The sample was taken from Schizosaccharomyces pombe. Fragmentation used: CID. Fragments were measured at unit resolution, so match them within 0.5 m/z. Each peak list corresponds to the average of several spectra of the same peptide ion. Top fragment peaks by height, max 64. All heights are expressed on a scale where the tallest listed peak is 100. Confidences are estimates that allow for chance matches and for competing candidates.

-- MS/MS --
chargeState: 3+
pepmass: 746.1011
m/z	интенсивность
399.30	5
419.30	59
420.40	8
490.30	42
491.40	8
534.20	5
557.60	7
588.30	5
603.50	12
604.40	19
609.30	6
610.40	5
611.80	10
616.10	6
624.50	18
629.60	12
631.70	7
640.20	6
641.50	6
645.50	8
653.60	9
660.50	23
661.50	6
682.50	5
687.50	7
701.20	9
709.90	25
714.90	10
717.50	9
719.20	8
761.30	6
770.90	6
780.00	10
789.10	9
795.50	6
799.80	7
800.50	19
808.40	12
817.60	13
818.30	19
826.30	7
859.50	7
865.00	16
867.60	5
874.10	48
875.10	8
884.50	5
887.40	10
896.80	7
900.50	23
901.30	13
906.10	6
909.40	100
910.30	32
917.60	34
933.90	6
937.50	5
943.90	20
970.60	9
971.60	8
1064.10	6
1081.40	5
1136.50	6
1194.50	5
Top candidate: LPTSPLKPIVMAGLGTGLAPFR - almost certain, 99%
Share of listed intensity explained: 50%; Bond coverage: 9 of 21; Source protein: Probable sulfite reductase [NADPH] flavoprotein component (SPCC584.01c, Q09878); Location: 851-872; Taxon: Schizosaccharomyces pombe
Fragment annotation: 909.40 is b19^2, 419.30 is y3, 874.10 is b18^2, 490.30 is y4, 709.90 is b14^2, 660.50 is y6, 800.50 is y8-18, 817.60 is b17^2 or b8-17, 603.50 is y5, 780.00 is b16-18^2, 701.20 is b14-18^2, 789.10 is b16^2, 970.60 is y10-18, 653.60 is b13^2, 491.40 is y4 M+1, 645.50 is y13^2, 420.40 is y3 M+1, 661.50 is y6 M+1, 609.30 is b6, 399.30 is b4